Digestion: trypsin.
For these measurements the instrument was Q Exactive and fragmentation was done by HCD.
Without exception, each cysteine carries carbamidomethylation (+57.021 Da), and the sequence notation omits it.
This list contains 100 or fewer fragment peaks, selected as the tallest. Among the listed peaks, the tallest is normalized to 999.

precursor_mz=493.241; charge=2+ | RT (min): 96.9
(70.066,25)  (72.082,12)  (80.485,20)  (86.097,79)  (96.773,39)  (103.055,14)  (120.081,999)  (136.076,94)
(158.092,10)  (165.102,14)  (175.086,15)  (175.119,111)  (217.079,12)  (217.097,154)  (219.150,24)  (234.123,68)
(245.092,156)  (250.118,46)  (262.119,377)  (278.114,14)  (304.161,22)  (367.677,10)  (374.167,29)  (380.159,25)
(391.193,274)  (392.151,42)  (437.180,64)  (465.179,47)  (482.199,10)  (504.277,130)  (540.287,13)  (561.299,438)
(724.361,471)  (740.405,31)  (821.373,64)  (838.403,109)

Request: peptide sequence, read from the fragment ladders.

At charge 2+, a precursor m/z of 493.241 gives a neutral mass of 984.467 Da.

Reading the y ions from the C-terminus, with water plus a proton (19.018) as the start:
y1 175.119: +156.101 = R
y2 304.161: +129.042 = E
y3 391.193: +87.032 = S
y4 504.277: +113.084 = L/I
y5 561.299: +57.022 = G
y6 724.361: +163.062 = Y
y7 838.403: +114.042 = N
MH+ exceeds the last y ion by 147.07, corresponding to F

From a start of one proton (1.007), the b ions read from the N-terminal end:
b2 262.119: +261.112 = a gap that fits F + N (order open)
b4 482.199: +220.080 = a gap that fits G + Y (order open)

FNYGISER is the matched peptide, and its calculated mass is 984.466 Da. The mass differences alone cannot distinguish L from I.

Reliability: 0.99
Fragment matches: 120.08 is imm. F, 724.36 is y6, 561.30 is y5, 262.12 is b2, 391.19 is y3, 245.09 is b2-NH3, 504.28 is y4, 175.12 is y1, 838.40 is y7, 136.08 is imm. Y, 86.10 is imm. L/I, 234.12 is a2, 821.37 is y7-NH3, 465.18 is b4-NH3, 250.12 is int(NY-CO), 374.17 is y3-NH3, 304.16 is y2, 278.11 is int(NY), 158.09 is y1-NH3, 482.20 is b4